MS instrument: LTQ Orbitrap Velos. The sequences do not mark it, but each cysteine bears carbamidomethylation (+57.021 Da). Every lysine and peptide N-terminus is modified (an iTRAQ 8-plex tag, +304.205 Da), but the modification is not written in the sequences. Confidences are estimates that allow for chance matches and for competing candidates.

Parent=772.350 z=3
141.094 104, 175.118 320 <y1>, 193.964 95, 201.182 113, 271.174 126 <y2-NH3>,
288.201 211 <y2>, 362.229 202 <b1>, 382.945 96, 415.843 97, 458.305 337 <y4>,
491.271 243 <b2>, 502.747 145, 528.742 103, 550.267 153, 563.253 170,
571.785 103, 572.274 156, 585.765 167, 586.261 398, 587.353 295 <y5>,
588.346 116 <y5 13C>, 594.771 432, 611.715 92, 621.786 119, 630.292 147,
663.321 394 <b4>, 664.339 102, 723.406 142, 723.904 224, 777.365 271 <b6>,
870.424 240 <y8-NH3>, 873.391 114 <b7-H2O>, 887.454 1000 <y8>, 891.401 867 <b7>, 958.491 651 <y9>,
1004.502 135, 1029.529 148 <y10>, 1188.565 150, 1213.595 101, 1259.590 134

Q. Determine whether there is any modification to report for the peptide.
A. Yes, it bears phosphorylation on S9.

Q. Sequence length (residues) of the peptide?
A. Residue count: 20.

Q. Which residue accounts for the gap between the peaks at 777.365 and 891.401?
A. For a gap of 114.036, the match is asparagine (N), with residue mass 114.043.

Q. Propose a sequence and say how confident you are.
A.
  GEGDGGNLS(+79.97)DAANGEEAVLR, 99%

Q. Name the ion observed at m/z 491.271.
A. m/z 491.271 is due to b2, that is, the first 2 residues (GE), charge 1+.

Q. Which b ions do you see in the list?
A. b1, b2, b4, b6 and b7.

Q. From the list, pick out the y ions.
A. y1, y2, y4, y5, y8, y9 and y10.